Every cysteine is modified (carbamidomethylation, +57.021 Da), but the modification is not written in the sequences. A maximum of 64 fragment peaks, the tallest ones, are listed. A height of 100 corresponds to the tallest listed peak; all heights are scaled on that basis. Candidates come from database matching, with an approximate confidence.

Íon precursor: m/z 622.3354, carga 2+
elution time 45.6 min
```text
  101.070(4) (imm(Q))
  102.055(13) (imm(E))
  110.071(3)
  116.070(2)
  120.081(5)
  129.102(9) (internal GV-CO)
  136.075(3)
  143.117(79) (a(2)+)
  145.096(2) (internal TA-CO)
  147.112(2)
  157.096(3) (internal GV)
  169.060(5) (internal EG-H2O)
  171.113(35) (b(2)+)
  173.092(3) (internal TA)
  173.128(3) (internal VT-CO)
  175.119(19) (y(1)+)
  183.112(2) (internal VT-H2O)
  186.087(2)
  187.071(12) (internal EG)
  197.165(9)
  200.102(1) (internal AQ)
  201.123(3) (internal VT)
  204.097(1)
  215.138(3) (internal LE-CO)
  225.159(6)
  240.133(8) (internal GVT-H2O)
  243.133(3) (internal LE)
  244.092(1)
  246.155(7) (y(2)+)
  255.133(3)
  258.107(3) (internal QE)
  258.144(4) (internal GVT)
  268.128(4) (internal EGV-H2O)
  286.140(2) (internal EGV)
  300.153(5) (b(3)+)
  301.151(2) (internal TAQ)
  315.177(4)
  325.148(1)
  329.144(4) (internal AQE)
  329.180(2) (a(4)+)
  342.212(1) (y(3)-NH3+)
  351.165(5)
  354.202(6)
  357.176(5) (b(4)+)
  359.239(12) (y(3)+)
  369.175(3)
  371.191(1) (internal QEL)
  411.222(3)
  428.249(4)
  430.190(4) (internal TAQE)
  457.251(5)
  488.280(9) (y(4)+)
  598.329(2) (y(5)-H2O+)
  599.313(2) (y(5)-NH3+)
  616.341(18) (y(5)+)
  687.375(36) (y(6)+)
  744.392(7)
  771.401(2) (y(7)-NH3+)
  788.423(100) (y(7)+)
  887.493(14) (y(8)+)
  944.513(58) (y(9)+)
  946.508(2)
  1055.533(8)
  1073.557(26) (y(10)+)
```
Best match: GLEGVTAQELAR
Conf.: 99%
Close rivals: nothing close
Modified residues: none; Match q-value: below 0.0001; Measured neutral mass: 1242.656 Da; Order taken from the database: G1-L2

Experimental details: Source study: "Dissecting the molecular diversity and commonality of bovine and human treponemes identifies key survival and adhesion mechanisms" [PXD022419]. Conditions of this sample: material: cell pellet. Digest: trypsin. Spectrometer: Q Exactive.